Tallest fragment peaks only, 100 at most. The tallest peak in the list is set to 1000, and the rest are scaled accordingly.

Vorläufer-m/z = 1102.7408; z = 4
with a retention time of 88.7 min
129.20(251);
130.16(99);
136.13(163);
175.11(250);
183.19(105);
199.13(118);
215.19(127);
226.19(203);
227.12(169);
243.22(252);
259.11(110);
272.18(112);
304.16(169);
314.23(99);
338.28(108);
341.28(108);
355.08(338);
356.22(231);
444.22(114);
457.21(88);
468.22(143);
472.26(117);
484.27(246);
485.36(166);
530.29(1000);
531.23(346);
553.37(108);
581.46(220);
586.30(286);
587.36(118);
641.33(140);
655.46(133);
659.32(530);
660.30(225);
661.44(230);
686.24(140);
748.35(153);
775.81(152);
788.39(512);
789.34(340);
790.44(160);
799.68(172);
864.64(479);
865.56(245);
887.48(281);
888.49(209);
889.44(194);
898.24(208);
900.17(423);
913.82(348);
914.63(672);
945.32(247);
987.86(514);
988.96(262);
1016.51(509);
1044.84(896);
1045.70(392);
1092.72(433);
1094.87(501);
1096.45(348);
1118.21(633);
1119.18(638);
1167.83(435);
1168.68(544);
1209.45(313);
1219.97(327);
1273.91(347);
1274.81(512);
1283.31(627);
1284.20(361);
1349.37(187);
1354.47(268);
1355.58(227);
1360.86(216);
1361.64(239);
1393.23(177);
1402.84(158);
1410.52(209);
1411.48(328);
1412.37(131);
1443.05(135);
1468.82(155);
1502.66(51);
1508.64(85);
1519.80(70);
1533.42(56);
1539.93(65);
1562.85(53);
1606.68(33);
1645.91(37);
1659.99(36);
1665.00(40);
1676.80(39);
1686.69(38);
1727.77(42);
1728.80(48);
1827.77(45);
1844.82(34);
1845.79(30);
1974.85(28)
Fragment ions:
y1	175.11
y2	304.16
y4	530.29
y5	659.32
y6	788.39
y7	887.48
y7++	444.22
y8	1016.51
y11	1361.64
y15	1844.82
y28++	1686.69
b5	661.44
b13	1727.77
b13++	864.64
b14++	913.82
b18++	1118.21
b19++	1167.83
y5-H2O	641.33
y15-NH3	1827.77
a6	748.35
b15++ or y16++	987.86
Imm-Y	136.13
y4 isotope	531.23
y5 isotope	660.30
b13 isotope	1728.80
y15 isotope	1845.79
Best match: FYVHNDIFRYQDEVFGGFVTEPQEESEEEVEEPEER (prob. 99%)
PTMs: none | Elemental formula: C196H275N47O70 | Calculated monoisotopic mass: 4406.9404 Da | Mass error: -1.4 ppm | Bonds covered: 15 of 35 | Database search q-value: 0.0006 | Source protein: Ras GTPase-activating protein-binding protein 1 (G3BP1, Q13283) | Taxon: Homo sapiens

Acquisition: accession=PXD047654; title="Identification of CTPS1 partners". The sample derives from Homo sapiens. Sample details: strain: HEK293T; material: cells; extract: GFP-Trap immunoprecipitate, on-bead tryptic digest. enzyme=trypsin. Mass spectrometer Orbitrap Fusion, fragmentation HCD. Fragment m/z values are accurate only to about 0.5.